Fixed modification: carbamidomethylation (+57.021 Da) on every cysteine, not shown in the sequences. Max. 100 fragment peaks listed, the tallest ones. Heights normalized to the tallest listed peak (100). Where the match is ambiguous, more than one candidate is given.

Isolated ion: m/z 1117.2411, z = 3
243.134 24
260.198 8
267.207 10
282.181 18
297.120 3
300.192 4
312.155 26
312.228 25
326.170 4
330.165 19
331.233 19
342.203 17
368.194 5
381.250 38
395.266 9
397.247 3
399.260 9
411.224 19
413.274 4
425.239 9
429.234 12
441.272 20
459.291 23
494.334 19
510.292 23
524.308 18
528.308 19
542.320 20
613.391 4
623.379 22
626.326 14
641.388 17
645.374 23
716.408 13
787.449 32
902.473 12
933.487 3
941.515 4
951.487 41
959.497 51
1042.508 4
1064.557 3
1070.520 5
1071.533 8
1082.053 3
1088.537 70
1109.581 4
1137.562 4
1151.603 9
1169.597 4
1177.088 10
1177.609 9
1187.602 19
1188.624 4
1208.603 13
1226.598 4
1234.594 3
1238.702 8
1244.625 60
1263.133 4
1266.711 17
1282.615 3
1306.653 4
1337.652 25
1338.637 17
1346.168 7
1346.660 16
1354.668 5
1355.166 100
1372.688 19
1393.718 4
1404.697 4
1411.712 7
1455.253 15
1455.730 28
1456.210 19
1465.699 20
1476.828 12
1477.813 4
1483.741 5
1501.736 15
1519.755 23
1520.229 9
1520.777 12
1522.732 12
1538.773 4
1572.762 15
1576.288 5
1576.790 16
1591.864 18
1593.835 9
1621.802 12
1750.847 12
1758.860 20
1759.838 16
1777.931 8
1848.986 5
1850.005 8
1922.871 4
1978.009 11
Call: VVLESLPSGDRLPLDWAEQGVEGDAAWQALK 0.99
Modifications: none | Chemical formula: C150H233N39O48 | Precursor mass error: +0.7 ppm | Explained intensity: 66% | Measured neutral mass: 3348.701 Da
What each peak is:
243.134 LE internal
260.198 y2
312.155 LES-18 internal
312.228 b3
326.170 PLD internal
330.165 LES internal
331.233 y3
342.203 VLE internal
413.274 a4
429.234 VLES internal
441.272 b4
459.291 y4
510.292 b5-18
528.308 b5
613.391 a6
623.379 b6-18
626.326 PSGDRL internal
641.388 b6
645.374 y5
716.408 y6
787.449 y7
902.473 y8
959.497 y9
1042.508 y19^2
1070.520 y10-18
1082.053 b20^2
1088.537 y10
1169.597 y11-18
1177.088 y21^2
1187.602 y11
1226.598 y12-18
1234.594 y22^2
1244.625 y12
1263.133 y23^2
1266.711 b12
1306.653 y24^2
1346.168 y25-18^2
1346.660 y25-17^2
1354.668 y13-18
1355.166 y25^2
1372.688 y13
1411.712 y26^2
1455.253 y27^2
1476.828 b14
1483.741 y14-18
1501.736 y14
1519.755 y28^2
1572.762 y15
1576.288 y29^2
1576.790 y29^2 M+1
1591.864 b15
1758.860 y16
1777.931 b16
1848.986 b17
1850.005 b17 M+1
1978.009 b18

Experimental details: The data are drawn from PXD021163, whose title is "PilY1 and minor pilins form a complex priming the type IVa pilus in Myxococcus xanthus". Taxonomy: Myxococcus xanthus DK 1622. Recorded for this sample: strain: DK1622 derivative. Cleavage enzyme: trypsin. The measurements were made on Q Exactive.